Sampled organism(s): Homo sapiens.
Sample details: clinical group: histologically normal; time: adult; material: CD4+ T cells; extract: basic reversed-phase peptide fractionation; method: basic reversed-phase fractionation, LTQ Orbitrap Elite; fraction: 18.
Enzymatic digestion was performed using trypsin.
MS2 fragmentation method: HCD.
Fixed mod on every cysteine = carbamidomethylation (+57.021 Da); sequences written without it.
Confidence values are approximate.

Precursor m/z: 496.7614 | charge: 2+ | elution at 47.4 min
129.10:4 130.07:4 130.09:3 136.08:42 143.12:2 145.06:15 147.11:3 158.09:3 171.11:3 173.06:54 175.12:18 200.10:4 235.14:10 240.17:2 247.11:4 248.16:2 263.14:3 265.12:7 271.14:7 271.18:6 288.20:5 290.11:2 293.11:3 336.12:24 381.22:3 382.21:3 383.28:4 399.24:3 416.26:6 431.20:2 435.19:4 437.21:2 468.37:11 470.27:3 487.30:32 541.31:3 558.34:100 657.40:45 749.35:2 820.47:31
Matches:
- (carb)-EYVAAQLR, probability 99%
Theoretical neutral mass: 991.5087 Da
Error: -0.5 ppm
Cleavages seen: 7 of 7
Source protein: Scaffold attachment factor B2 (SAFB2, Q14151)
Residues: 164-171
Residues whose order the peaks leave open: none
Matched peaks:
- Imm-Y, 136.08
- internal-VA-CO, 143.12
- a1+, 145.06
- y1-NH3+, 158.09
- internal-VA, 171.11
- b1+, 173.06
- y1+, 175.12
- internal-AQ, 200.10
- internal-YV-CO, 235.14
- internal-YV, 263.14
- internal-AAQ, 271.14
- y2-NH3+, 271.18
- y2+, 288.20
- b2+, 336.12
- y3-NH3+, 399.24
- y3+, 416.26
- b3+, 435.19
- y4-NH3+, 470.27
- y4+, 487.30
- y5-NH3+, 541.31
- y5+, 558.34
- y6+, 657.40
- y7+, 820.47